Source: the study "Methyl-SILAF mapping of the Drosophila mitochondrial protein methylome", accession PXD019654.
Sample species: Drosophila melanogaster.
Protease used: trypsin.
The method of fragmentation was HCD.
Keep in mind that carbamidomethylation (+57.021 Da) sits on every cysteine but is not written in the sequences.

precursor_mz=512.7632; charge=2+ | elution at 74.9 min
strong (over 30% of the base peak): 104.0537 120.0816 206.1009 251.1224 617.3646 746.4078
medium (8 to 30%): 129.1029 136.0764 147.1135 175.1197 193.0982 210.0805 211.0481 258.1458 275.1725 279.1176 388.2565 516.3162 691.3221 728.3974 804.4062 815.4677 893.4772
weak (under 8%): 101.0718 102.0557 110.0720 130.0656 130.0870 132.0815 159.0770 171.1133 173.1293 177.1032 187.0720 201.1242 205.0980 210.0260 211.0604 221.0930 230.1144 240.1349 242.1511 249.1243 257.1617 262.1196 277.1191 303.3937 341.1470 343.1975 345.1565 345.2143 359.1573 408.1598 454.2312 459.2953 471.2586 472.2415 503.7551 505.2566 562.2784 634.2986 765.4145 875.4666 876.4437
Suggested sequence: MFETGALQK
How sure: confident
Formula: C45H73N11O14S
Mass error: +5.8 ppm
Bond coverage: 8 of 8
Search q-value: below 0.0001
Fragment assignments: 101.0718 imm. Q, 102.0557 imm. E, 104.0537 imm. M, 120.0816 imm. F, 129.1029 y1-H2O, 130.0870 y1-NH3, 147.1135 y1, 159.0770 int TG, 230.1144 int TGA, 242.1511 int LQ, 249.1243 int FE-CO, 251.1224 a2, 257.1617 y2-H2O, 258.1458 y2-NH3, 275.1725 y2, 277.1191 int FE, 279.1176 b2, 343.1975 int TGAL, 359.1573 int ETGA, 388.2565 y3, 408.1598 b3, 459.2953 y4, 503.7551 precursor-H2O^2+, 516.3162 y5, 617.3646 y6, 728.3974 y7-H2O, 746.4078 y7, 875.4666 y8-H2O, 876.4437 y8-NH3, 893.4772 y8
Another precursor seems to contribute: GYLGECGIR, charge 2, m/z 512.75; its peaks: 175.1197 y1, 221.0930 b2, 505.2566 y4, 634.2986 y5, 691.3221 y6, 804.4062 y7